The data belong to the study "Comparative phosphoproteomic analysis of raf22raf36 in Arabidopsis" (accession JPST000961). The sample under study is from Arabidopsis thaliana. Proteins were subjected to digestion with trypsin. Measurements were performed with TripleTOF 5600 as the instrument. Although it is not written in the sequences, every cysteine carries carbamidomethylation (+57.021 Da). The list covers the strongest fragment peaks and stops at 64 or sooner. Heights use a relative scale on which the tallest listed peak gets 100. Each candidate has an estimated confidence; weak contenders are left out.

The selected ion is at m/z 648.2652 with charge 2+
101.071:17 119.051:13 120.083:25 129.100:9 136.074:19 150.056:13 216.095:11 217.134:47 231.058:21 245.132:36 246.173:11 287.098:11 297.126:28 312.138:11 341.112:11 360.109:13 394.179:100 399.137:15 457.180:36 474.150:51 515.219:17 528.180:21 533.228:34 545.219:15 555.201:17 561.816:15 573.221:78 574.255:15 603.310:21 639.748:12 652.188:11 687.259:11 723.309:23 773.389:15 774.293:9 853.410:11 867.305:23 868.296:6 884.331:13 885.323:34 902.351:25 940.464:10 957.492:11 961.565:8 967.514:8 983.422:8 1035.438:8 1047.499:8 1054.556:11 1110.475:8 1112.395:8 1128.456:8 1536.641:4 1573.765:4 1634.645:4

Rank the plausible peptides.
DDENVNSQPFM
P(correct): 99%

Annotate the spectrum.
| m/z | ion |
|---|---|
| 150.056 | y1 |
| 297.126 | y2 |
| 394.179 | y3 |
| 723.309 | y6 |
| 231.058 | b2 |
| 360.109 | b3 |
| 474.150 | b4 |
| 573.221 | b5 |
| 687.259 | b6 |
| 774.293 | b7 |
| 902.351 | b8 |
| 555.201 | b5-H2O |
| 884.331 | b8-H2O |
| 885.323 | b8-NH3 |
| 1128.456 | b10-H2O |
| 545.219 | a5 |
| 639.748 | prec-NH3^2+ |
| 101.071 | immonium Q |
| 120.083 | immonium F |